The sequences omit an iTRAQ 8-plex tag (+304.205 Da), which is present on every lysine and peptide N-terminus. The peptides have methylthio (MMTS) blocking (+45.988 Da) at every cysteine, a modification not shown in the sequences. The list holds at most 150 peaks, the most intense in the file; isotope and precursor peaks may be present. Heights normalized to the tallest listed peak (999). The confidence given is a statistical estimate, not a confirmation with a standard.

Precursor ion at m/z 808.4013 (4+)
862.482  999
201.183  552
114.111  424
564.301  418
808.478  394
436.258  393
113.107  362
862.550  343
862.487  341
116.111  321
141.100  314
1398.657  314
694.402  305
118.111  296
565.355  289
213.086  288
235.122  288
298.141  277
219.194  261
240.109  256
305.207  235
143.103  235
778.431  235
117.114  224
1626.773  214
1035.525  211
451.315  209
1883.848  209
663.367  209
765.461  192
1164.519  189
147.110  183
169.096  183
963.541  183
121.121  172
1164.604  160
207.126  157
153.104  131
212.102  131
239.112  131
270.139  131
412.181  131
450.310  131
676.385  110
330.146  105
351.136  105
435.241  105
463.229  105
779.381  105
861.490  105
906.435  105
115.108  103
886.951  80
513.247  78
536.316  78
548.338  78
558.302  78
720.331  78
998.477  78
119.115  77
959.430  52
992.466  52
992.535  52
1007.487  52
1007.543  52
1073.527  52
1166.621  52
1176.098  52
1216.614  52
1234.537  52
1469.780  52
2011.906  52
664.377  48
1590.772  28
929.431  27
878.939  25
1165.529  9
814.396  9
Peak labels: y1+ 451.315; y2+ 565.355; y3+ 694.402; y5+ 862.487; y6+ 963.541; b1+ 436.258; b2+ 564.301; b3+ 663.367; b6+ 1035.525; b7+ 1164.519; b9+ 1398.657; b11+ 1626.773; b13+ 1883.848; b14+ 2011.906; y2-NH3+ 548.338; y3-H2O+ 676.385; a2+ 536.316; int PAEN 412.181; int EPHV 463.229; int PHVEEQ 720.331; reporter 113.107; reporter 114.111; reporter 115.108; reporter 116.111; reporter 117.114; reporter 118.111; reporter 119.115; reporter 121.121; b7+ isotope 1165.529
Leading candidate: MQVDQEEPHVEEQQQQTPAENK
Probability: 0.99
PTMs: only the fixed ones | Chemical formula: C121[13C]14H216N38[15N]2O49S | Theoretical neutral mass: 3229.5771 Da | Error: -0.3 ppm | Matched intensity: 44% | Cleavages seen: 14 of 21 | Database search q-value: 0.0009 | Species: Homo sapiens | Observed mass: 3229.576 Da | Residues whose order the peaks leave open: D4-E6, P8-H9, V10-E11, E12-Q13, P18-A19

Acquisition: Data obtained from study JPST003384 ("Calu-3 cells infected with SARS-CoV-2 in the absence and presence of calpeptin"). Biological source: Homo sapiens. Conditions of this sample: strain: Calu-3; material: cells. The proteins underwent trypsin digestion. The mass spectrometer used for acquisition was TripleTOF 5600.